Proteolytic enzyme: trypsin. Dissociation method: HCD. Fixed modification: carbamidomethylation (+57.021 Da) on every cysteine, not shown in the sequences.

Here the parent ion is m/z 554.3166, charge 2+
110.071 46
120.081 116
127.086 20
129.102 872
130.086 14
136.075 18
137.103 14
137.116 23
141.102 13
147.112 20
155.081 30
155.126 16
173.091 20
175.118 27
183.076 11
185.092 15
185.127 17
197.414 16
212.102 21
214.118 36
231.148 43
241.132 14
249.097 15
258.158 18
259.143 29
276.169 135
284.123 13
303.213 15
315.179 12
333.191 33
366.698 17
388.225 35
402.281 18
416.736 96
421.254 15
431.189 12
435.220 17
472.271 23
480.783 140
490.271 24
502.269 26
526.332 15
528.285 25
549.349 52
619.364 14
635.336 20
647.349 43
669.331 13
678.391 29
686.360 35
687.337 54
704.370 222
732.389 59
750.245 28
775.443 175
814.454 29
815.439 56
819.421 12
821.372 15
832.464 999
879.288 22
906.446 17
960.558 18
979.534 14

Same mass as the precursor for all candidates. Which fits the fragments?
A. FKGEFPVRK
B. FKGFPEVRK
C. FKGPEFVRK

C = FKGPEFVRK.

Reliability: 0.99
Fragment ions: 147.11 is y1, 303.21 is y2, 402.28 is y3, 549.35 is y4, 678.39 is y5, 775.44 is y6, 388.23 is y6++, 832.46 is y7, 416.74 is y7++, 960.56 is y8, 480.78 is y8++, 276.17 is b2, 333.19 is b3, 129.10 is y1-H2O, 130.09 is y1-NH3, 814.45 is y7-H2O, 815.44 is y7-NH3, 472.27 is y8-NH3++, 258.16 is b2-H2O, 259.14 is b2-NH3, 315.18 is b3-H2O, 127.09 is GP-CO internal, 155.08 is GP internal, 284.12 is GPE internal, 431.19 is GPEF internal, 120.08 is Imm-F